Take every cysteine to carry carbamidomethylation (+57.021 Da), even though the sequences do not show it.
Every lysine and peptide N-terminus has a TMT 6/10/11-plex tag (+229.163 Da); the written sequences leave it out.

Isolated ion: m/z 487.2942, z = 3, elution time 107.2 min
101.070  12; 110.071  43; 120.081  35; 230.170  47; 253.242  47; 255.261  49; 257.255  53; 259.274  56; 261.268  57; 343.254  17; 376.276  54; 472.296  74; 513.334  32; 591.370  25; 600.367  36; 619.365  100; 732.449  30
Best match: IEFLQSHK
Estimated confidence: confident
PTMs: only the fixed ones
Formula: C62[13C]8H112N14[15N]2O17
Calculated mass: 1458.8600 Da
Precursor error: +0.5 ppm
From protein: Importin subunit alpha (MGAL_10B011158, A0A8B6EZB4)
Protein positions: 475-482
Species: Mytilus galloprovincialis
Neutral mass: 1458.861 Da
Order taken from the database: none
Peak assignments:
| m/z | ion |
|---|---|
| 619.365 | b3 |
| 472.296 | b2 |
| 376.276 | y1 |
| 230.170 | tag ion |
| 110.071 | immonium H |
| 600.367 | y3 |
| 120.081 | immonium F |
| 513.334 | y2 |
| 732.449 | b4 |
| 591.370 | a3 |
| 343.254 | b1 |
| 101.070 | immonium Q |

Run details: The material is from Mytilus galloprovincialis. The sample: run type: fraction series; material: gills; mixed conditions: control, solvent control (acetone) and TDCPP 10 µg/L at 7 and 28 days; extract: high pH reversed-phase peptide fraction; fraction: fraction 7. The protease used was trypsin. Instrument = LTQ Orbitrap Elite.